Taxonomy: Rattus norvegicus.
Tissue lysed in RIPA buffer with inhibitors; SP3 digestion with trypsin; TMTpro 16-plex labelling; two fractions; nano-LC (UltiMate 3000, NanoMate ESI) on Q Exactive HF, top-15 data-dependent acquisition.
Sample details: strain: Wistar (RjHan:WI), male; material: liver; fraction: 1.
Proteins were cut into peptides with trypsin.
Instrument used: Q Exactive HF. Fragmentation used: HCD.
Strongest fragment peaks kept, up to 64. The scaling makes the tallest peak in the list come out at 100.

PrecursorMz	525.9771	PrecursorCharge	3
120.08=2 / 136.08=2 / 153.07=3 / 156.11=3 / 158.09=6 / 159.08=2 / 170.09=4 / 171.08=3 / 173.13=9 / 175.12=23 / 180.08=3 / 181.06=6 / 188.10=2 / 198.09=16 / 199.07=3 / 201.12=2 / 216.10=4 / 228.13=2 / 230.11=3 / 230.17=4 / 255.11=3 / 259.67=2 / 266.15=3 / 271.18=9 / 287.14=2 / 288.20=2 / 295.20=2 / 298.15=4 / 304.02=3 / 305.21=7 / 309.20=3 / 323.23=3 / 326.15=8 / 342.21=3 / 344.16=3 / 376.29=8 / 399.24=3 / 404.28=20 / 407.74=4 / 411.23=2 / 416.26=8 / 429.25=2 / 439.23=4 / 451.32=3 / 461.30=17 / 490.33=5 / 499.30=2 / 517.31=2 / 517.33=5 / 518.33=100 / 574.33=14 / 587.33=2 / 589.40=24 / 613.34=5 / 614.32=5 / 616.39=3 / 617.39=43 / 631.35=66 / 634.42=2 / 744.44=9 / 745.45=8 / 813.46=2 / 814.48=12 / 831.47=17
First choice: (tmtpro)-VGGVQSLGGTGALR (confident, 99%)
Modified residues: a TMTpro tag on the N-terminus; Monoisotopic mass: 1574.9065 Da; Precursor error: +1.9 ppm; Matched intensity: 83%; Bonds covered: 12 of 13; Organism: Rattus norvegicus; Order not shown by the fragments: G11-A12
Peaks accounted for: 158.09 y1-NH3, 159.08 internal GT, 173.13 internal SL-CO, 175.12 y1, 188.10 internal QS-CO, 198.09 internal QS-H2O, 201.12 internal SL, 216.10 internal QS, 228.13 internal VQ, 230.11 internal TGA, 271.18 y2-NH3, 287.14 internal GTGA, 288.20 y2, 305.21 cleaved tag, 342.21 y3-NH3, 376.29 a1, 399.24 y4-NH3, 404.28 b1, 416.26 y4, 461.30 b2, 490.33 a3, 499.30 y5-H2O, 517.31 y5, 518.33 b3, 574.33 y6, 589.40 a4, 613.34 y7-H2O, 614.32 y7-NH3, 617.39 b4, 631.35 y7, 744.44 y8, 745.45 b5, 813.46 y9-H2O, 814.48 b6-H2O, 831.47 y9